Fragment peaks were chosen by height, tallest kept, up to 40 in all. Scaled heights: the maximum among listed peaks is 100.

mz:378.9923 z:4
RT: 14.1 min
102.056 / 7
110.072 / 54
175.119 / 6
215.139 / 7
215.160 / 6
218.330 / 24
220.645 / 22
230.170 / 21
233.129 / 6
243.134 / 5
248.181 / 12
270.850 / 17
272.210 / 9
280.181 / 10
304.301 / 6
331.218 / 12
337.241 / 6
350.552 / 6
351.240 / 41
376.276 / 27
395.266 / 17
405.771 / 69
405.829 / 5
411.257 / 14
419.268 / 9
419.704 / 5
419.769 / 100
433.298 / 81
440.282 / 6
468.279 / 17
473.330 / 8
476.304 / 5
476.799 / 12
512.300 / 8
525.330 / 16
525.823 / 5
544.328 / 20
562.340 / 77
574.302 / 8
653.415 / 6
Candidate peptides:
  [+229.1629]-K[+229.1629]NHLEGK[+229.1629] (almost certain, 99%)
Calculated monoisotopic mass: 1511.9392 Da; Precursor error: +0.6 ppm; Matched intensity: 59%; Backbone bonds with an ion: 5 of 6; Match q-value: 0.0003; Protein match: Bifunctional phosphoribosylaminoimidazole carboxylase/phosphoribosylaminoimidazole succinocarboxamide synthetase (Paics, P51583); Position in protein: 47-53; Precursor neutral mass: 1511.940 Da; Stretches of unproven order: K1-N2
Ions assigned:
| m/z | ion |
|---|---|
| 102.056 | immonium E |
| 110.072 | immonium H |
| 215.139 | LE-CO internal |
| 230.170 | whole tag |
| 243.134 | LE internal |
| 280.181 | b3+++ |
| 351.240 | b2++ |
| 376.276 | y1 |
| 411.257 | b3-NH3++ |
| 419.769 | b3++ |
| 433.298 | y2 |
| 544.328 | y3-H2O |
| 562.340 | y3 |

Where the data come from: The sample material stems from Rattus norvegicus. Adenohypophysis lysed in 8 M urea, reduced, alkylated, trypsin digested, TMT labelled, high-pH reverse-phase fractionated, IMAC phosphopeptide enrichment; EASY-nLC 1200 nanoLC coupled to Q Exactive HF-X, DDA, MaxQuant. Protease for the digest: trypsin. Fragmentation method: HCD.